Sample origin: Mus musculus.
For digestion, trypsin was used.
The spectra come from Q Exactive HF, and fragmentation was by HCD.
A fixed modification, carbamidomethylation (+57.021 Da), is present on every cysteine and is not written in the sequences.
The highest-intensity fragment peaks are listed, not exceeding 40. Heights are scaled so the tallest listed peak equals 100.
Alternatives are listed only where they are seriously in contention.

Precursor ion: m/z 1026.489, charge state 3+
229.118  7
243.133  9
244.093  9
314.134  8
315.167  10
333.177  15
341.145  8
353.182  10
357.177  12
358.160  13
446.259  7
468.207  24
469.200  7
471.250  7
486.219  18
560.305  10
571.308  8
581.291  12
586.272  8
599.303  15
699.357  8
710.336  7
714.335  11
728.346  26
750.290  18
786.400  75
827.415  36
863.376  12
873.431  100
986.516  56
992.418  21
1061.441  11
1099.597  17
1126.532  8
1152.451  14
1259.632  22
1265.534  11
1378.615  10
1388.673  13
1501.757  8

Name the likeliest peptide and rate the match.
ELQDIEVPESYSGELECIISPENIEGK - firm

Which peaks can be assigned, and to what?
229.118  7 internal DI
243.133  9 b2
244.093  9 internal QD
314.134  8 internal PES
315.167  10 y3-H2O
333.177  15 y3
341.145  8 internal PEN
353.182  10 b3-H2O
357.177  12 internal LQD
358.160  13 internal DIE
446.259  7 y4
468.207  24 b4-H2O
469.200  7 unknown
471.250  7 unknown
486.219  18 b4
560.305  10 y5
571.308  8 a5
581.291  12 b5-H2O
586.272  8 unknown
599.303  15 b5
699.357  8 unknown
710.336  7 b6-H2O
714.335  11 unknown
728.346  26 b6
750.290  18 unknown
786.400  75 y7
827.415  36 b7
863.376  12 unknown
873.431  100 y8
986.516  56 y9
992.418  21 unknown
1061.441  11 unknown
1099.597  17 y10
1126.532  8 unknown
1152.451  14 unknown
1259.632  22 y11
1265.534  11 unknown
1378.615  10 unknown
1388.673  13 y12
1501.757  8 y13

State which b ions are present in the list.
b2, b4, b5, b6 and b7.

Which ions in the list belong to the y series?
y3, y4, y5, y7, y8, y9, y10, y11, y12 and y13.

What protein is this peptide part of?
Titin (Ttn, A2ASS6), residues 2278 to 2304.

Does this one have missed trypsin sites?
Zero missed sites.